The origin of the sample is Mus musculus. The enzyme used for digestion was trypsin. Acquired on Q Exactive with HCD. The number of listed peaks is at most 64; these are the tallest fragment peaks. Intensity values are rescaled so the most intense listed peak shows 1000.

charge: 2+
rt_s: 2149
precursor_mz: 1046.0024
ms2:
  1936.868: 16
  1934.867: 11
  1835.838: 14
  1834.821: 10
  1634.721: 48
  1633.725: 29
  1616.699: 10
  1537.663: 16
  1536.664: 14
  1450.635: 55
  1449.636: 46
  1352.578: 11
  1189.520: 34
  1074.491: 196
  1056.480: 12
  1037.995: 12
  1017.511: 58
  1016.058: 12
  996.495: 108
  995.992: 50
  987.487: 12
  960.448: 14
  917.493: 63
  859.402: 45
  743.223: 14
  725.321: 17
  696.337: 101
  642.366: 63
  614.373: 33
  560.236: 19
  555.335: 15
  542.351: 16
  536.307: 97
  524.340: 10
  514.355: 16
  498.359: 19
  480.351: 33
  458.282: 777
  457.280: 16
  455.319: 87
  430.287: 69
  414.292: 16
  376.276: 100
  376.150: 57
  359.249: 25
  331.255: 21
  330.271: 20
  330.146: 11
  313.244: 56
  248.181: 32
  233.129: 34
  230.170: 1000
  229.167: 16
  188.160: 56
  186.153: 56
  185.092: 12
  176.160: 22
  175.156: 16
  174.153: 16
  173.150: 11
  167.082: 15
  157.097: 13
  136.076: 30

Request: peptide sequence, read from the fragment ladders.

At charge 2+, a precursor m/z of 1046.0024 gives a neutral mass of 2089.990 Da.

From the C-terminus, the y series, with water plus one proton (19.018) as its origin:
y1 376.276: +357.258 = K(+229.16)
y2 536.307: +160.031 = C(+57.02)
y3 696.337: +160.030 = C(+57.02)
y4 859.402: +163.065 = Y
y5 960.448: +101.046 = T
y? 1074.491: +114.043 = maybe N, or G + G
y? 1189.520: +115.029 = D
y? 1352.578: +163.058 = Y
y? 1449.636: +97.058 = P
y? 1536.664: +87.028 = S
y? 1633.725: +97.061 = P
What remains between the final y ion and the whole peptide (MH+)? 457.27 = a mass that would fit D + L/I, or E + V, or M + P, after taking off the terminal +229.16

b fragments, read from the N-terminus, starting with one proton (1.007):
b? 458.282: +457.275 = a mass that would fit D + L/I, or E + V, or M + P, after taking off the terminal +229.16
b? 555.335: +97.053 = P
b? 642.366: +87.031 = S
b? 1017.511: +375.145 = a gap (residues unknown)

These steps get as far as {457.275}PSPYD{114.043}TYC[+57.0215]C[+57.0215]K[+229.1629], leaving the gaps open.

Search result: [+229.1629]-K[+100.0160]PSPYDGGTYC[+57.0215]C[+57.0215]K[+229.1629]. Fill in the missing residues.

The gap of 457.275 is [+229.1629]-K[+100.0160], calculated 457.274.
The gap of 114.043 is GG, calculated 114.043.
The whole peptide comes to 2089.985 Da, against 2089.990 measured.

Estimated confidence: 90%
Assigned peaks:
imm(Y): 136.076
int. PS-CO: 157.097
int. PS-H2O: 167.082
int. PS: 185.092
intact tag: 230.170
y1-NH3: 359.249
int. PYD: 376.150
y1: 376.276
a1: 430.287
b1: 458.282
y2: 536.307
b2: 555.335
int. PSPYD: 560.236
a3: 614.373
b3: 642.366
y3: 696.337
y10^2: 725.321
y4: 859.402
y5: 960.448
b6: 1017.511
y7-H2O: 1056.480
y7: 1074.491
y8: 1189.520
y9: 1352.578
y10: 1449.636
y10+i: 1450.635
y11: 1536.664
y11+i: 1537.663
y12-NH3: 1616.699
y12: 1633.725
y12+i: 1634.721